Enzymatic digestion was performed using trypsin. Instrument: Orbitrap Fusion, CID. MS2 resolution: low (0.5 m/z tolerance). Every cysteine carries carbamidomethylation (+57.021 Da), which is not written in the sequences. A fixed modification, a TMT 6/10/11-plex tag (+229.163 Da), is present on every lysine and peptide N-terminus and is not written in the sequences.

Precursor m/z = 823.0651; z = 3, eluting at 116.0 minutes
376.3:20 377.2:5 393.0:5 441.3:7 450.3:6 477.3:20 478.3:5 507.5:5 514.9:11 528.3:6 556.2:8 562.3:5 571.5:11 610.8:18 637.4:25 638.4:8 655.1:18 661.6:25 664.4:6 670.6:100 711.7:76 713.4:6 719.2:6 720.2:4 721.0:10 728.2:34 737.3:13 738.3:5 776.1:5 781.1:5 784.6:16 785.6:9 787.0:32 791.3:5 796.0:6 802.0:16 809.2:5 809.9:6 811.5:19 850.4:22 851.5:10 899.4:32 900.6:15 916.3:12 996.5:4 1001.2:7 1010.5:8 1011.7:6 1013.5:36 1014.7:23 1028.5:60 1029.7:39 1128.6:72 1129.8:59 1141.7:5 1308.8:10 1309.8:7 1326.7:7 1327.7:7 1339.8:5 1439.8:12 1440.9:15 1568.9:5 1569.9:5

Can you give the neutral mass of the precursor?
A neutral mass of 2466.173 Da follows from (m/z − 1.00728) × 3.

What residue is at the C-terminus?
K (lysine).

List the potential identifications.
- GSFTDIYDPTIEDM[Oxidation]CTK (prob. 0.99)

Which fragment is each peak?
[(670.6, "y9^2+"), (711.7, "b11-H2O^2+"), (1128.6, "b8"), (1028.5, "y6"), (1129.8, "b8 13C"), (1029.7, "y6 13C"), (1013.5, "b7"), (728.2, "y10^2+"), (899.4, "y5"), (661.6, "y9-H2O^2+"), (637.4, "y3"), (1014.7, "b7 13C"), (850.4, "b6"), (477.3, "y2"), (376.3, "y1"), (655.1, "b10-H2O^2+"), (784.6, "y4 or b12^2+"), (737.3, "b5"), (1439.8, "b11"), (916.3, "b14^2+"), (571.5, "y7^2+"), (514.9, "y6^2+"), (851.5, "b6 13C"), (1010.5, "y6-H2O"), (638.4, "y3 13C"), (1326.7, "b10"), (450.3, "y5^2+"), (776.1, "b12-H2O^2+"), (1339.8, "y9"), (1568.9, "b12"), (738.3, "b5 13C"), (1141.7, "y7"), (478.3, "y2 13C"), (377.2, "y1 13C"), (1569.9, "b12 13C")]

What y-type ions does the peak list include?
y1, y2, y3, y5, y6, y7, y9 and y10.

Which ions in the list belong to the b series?
b5, b6, b7, b8, b10, b11, b12 and b14.

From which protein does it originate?
Ras-related protein Rap-1 (PAPYR_7758, A0ABQ8UHZ1), residues 25 to 41.